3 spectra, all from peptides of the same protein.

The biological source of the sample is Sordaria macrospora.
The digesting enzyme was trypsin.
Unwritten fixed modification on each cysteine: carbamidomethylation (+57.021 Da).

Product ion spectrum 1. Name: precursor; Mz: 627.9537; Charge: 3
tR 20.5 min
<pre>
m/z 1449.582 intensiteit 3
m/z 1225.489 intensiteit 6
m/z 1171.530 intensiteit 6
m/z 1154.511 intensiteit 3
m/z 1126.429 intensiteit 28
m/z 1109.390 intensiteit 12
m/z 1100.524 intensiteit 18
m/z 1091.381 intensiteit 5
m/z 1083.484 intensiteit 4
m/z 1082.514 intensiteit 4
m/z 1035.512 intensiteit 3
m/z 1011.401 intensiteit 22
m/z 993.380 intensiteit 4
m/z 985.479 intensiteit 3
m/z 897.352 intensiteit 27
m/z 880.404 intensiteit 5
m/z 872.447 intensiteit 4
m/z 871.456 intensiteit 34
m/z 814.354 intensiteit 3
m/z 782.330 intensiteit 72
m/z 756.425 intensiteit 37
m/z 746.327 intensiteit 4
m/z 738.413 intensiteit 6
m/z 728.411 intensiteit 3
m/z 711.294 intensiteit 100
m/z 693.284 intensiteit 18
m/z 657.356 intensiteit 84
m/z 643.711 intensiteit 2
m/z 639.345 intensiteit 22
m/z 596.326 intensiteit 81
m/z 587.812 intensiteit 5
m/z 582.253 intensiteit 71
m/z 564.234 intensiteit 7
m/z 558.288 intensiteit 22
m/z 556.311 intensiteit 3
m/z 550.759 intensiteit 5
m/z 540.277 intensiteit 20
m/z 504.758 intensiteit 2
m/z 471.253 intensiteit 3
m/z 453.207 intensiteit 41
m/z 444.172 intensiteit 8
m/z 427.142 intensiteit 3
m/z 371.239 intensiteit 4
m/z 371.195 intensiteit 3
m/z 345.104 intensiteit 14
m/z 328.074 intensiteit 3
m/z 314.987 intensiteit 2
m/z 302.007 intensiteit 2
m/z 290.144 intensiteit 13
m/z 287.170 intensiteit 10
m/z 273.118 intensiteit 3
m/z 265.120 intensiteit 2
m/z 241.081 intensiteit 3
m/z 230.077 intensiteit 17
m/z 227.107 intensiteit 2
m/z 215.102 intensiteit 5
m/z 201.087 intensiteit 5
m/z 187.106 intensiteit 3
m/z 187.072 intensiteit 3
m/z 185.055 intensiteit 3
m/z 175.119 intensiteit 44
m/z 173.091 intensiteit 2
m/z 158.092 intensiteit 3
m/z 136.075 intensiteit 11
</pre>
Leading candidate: KGTPSSVVDNDAEEYDR
How sure: 99%
Assigned peaks: y1 +R at 175.119, y2 +D at 290.144, y3 +Y at 453.207, y3²⁺ at 227.107, y4 +E at 582.253, y5 +E at 711.294, y6 +A at 782.330, y7 +D at 897.352, y8 +N at 1011.401, y9 +D at 1126.429, y10 +V at 1225.489, b3 +KGT at 287.170, b5 +PS at 471.253, b6 +S at 558.288, b7 +V at 657.356, b8 +V at 756.425, b9 +D at 871.456, b10 +N at 985.479, b11 +D at 1100.524, b11²⁺ at 550.759, y1-NH3 at 158.092, y2-NH3 at 273.118, y4-H2O at 564.234, y5-H2O at 693.284, y8-H2O at 993.380, y9-NH3 at 1109.390, b6-H2O at 540.277, b7-H2O at 639.345, b8-H2O at 738.413, b11-H2O at 1082.514, b11-NH3 at 1083.484, b12-NH3 at 1154.511, AE-CO internal at 173.091, DA internal at 187.072, SV internal at 187.106, AE internal at 201.087, VD internal at 215.102, DN internal at 230.077, DND internal at 345.104, PSSV internal at 371.195, VDND internal at 444.172, imm Y at 136.075

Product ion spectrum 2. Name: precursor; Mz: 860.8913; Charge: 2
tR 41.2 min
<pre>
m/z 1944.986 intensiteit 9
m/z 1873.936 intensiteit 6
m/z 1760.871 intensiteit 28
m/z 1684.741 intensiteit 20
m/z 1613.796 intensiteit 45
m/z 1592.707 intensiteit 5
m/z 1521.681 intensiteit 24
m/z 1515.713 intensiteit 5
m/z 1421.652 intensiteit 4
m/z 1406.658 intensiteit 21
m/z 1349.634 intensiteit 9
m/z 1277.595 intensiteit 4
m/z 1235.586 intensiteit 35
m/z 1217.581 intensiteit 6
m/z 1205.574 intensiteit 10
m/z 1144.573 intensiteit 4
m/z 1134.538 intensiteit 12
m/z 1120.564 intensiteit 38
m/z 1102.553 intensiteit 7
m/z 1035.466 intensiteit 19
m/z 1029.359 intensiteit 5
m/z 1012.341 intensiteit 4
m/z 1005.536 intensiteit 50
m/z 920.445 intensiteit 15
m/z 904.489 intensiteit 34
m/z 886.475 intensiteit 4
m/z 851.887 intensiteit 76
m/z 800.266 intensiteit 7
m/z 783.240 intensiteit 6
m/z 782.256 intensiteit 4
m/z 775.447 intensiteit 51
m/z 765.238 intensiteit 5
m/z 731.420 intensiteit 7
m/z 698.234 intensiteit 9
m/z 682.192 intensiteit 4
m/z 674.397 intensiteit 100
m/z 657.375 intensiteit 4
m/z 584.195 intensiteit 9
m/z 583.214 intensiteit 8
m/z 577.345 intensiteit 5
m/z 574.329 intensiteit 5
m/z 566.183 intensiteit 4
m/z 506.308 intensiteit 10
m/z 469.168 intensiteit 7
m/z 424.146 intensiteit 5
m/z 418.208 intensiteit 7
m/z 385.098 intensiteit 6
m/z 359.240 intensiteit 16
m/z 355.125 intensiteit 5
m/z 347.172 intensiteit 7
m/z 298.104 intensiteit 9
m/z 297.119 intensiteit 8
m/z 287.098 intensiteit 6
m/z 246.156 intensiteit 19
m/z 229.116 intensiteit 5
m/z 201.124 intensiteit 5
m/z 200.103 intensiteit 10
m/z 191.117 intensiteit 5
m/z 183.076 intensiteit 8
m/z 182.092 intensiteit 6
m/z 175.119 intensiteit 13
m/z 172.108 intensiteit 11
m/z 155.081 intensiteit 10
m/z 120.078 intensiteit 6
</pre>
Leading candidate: QADGNDDTETPAFIAR
How sure: 99%
Assigned peaks: y1 +R at 175.119, y2 +A at 246.156, y3 +I at 359.240, y4 +F at 506.308, y5 +A at 577.345, y6 +P at 674.397, y7 +T at 775.447, y8 +E at 904.489, y9 +T at 1005.536, y10 +D at 1120.564, y11 +D at 1235.586, y12 +N at 1349.634, y13 +G at 1406.658, y14 +D at 1521.681, y15 +A at 1592.707, b2 +QA at 200.103, y6-NH3 at 657.375, y8-H2O at 886.475, y10-H2O at 1102.553, y11-H2O at 1217.581, b2-H2O at 182.092, b2-NH3 at 183.076, b3-H2O at 297.119, b3-NH3 at 298.104, b4-NH3 at 355.125, b5-NH3 at 469.168, b6-H2O at 583.214, b6-NH3 at 584.195, b7-H2O at 698.234, b8-NH3 at 800.266, a2 at 172.108, precursor-H2O²⁺ at 851.887, DGN internal at 287.098, imm F at 120.078
Likely also present: DLAGSAAVDGSSDLATNR/2 at m/z 860.41, with b2 at 229.116, y5 at 574.329, y9 at 920.445, y10 at 1035.466, y11 at 1134.538, y12 at 1205.574

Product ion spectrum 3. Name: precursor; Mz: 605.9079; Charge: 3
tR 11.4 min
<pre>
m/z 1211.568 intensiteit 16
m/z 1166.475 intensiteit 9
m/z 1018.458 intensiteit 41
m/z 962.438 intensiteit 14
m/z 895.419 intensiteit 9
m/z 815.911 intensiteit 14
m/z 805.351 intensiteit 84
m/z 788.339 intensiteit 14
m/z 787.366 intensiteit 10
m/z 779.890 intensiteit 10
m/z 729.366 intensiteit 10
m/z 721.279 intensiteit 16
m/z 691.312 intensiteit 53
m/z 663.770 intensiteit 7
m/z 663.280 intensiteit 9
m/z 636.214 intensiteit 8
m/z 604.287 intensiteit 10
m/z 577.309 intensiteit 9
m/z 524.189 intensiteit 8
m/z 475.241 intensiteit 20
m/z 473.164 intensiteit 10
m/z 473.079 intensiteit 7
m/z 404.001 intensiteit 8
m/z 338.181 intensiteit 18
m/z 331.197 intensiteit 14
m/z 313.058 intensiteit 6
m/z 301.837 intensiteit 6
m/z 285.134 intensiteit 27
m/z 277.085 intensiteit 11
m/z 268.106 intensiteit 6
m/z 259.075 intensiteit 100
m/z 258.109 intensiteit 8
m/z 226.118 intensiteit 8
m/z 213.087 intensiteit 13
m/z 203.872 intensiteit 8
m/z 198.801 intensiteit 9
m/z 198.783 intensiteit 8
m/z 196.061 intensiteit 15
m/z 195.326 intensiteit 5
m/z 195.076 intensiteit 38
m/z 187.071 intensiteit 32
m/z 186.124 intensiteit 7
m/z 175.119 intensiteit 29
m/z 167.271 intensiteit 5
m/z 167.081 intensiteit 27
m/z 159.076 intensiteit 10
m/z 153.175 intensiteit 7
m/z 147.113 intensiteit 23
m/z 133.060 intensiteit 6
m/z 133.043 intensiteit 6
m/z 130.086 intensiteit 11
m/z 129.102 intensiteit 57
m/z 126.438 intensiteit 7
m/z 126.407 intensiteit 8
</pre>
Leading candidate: EM(ox)VDCM(ox)GGVNSEHYR
How sure: 99%
Assigned peaks: y1 +R at 175.119, y2 +Y at 338.181, y3 +H at 475.241, y4 +E at 604.287, y5 +S at 691.312, y6 +N at 805.351, y9 +GGV at 1018.458, y11²⁺ +CM(ox) at 663.280, b2 +EM(ox) at 277.085, y6-NH3 at 788.339, b2-CH4SO at 213.087, b2-H2O at 259.075, b4-H2O at 473.164, imm C(cam) at 133.043

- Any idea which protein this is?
  Phosphatidylinositol 3-kinase VPS34 (SMACR_01337, A0A8S8ZUY5).

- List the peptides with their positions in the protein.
  QADGNDDTETPAFIAR (156-171), KGTPSSVVDNDAEEYDR (180-196), EMVDCMGGVNSEHYR (809-823).

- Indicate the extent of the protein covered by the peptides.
  Coverage = 48/914 residues = 5%.